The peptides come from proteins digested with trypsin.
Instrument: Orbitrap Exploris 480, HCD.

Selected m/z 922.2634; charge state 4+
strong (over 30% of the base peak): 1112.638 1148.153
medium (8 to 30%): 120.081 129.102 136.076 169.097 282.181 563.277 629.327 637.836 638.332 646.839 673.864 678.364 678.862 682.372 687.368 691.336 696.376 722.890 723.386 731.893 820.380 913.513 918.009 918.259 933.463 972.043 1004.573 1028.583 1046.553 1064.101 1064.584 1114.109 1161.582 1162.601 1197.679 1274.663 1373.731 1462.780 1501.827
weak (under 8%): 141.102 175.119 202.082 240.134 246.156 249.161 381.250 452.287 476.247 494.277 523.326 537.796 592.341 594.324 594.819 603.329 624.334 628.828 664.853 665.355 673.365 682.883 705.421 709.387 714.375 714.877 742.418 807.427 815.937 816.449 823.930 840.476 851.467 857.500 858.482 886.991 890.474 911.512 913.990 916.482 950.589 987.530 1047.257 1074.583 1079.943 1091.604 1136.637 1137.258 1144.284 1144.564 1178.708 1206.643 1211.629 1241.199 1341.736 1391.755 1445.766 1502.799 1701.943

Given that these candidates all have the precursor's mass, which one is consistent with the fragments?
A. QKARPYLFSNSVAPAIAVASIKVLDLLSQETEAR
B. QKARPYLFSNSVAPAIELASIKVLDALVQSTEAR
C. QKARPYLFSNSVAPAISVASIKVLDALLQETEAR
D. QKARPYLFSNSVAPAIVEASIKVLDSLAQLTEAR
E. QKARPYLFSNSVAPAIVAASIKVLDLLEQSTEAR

E, i.e. QKARPYLFSNSVAPAIVAASIKVLDLLEQSTEAR.

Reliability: 99%
Identified fragments: 175.119 (y1); 246.156 (y2); 476.247 (y4); 563.277 (y5); 691.336 (y6); 820.380 (y7); 933.463 (y8); 1046.553 (y9); 1161.582 (y10); 1274.663 (y11); 637.836 (y11^2); 1373.731 (y12); 687.368 (y12^2); 1501.827 (y13); 1701.943 (y15); 851.467 (y15^2); 886.991 (y16^2); 972.043 (y18^2); 1028.583 (y19^2); 1064.101 (y20^2); 1112.638 (y21^2); 1148.153 (y22^2); 1197.679 (y23^2); 1241.199 (y24^2); 1341.736 (y26^2); 857.500 (b7); 1004.573 (b8); 1091.604 (b9); 603.329 (b10^2); 646.839 (b11^2); 1391.755 (b12); 696.376 (b12^2); 1462.780 (b13); 731.893 (b13^2); 815.937 (b15^2); 1144.564 (y10-NH3); 628.828 (y11-H2O^2); 629.327 (y11-NH3^2); 678.364 (y12-H2O^2); 678.862 (y12-NH3^2); 742.418 (y13-H2O^2); 913.990 (y17-NH3^2); 240.134 (b2-NH3); 120.081 (b2-H2O^2); 840.476 (b7-NH3); 987.530 (b8-NH3); 494.277 (b8-NH3^2); 1074.583 (b9-NH3); 537.796 (b9-NH3^2); 594.324 (b10-H2O^2); 594.819 (b10-NH3^2); 638.332 (b11-NH3^2); 1445.766 (b13-NH3); 722.890 (b13-H2O^2); 723.386 (b13-NH3^2); 807.427 (b15-NH3^2); 913.513 (b17-NH3^2); 918.009 (precursor-NH3^4); 141.102 (internal AP-CO); 169.097 (internal AP); 202.082 (internal SN); 282.181 (internal PAI); 381.250 (internal PAIV); 452.287 (internal PAIVA); 523.326 (internal PAIVAA); 136.076 (Y immonium); 918.259 (precursor-NH3^4 iso1)